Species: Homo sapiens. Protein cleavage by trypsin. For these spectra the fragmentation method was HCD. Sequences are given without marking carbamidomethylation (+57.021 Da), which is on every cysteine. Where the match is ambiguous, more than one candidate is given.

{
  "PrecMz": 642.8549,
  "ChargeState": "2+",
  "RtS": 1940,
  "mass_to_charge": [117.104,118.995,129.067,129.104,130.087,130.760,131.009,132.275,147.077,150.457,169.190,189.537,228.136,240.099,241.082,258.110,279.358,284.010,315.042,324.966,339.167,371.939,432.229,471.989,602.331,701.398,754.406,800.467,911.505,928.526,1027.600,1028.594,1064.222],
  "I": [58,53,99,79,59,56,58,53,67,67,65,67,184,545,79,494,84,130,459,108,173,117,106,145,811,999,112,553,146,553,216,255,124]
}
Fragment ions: y5 602.331 | y6 701.398 | y7 800.467 | y8 928.526 | y9 1027.600 | b2 258.110 | y8-NH3 911.505 | b2-H2O 240.099 | b2-NH3 241.082 | b3-H2O 339.167 | int. QV 228.136
What it could be:
- Q(+0.98)QVQVVGLQER (80%)
- QQ(+0.98)VQVVGLQER (20%)
Source protein: Kinesin-like protein KIF2A (KIF2A, O00139) | Position in protein: 392-402 | Observed mass: 1283.695 Da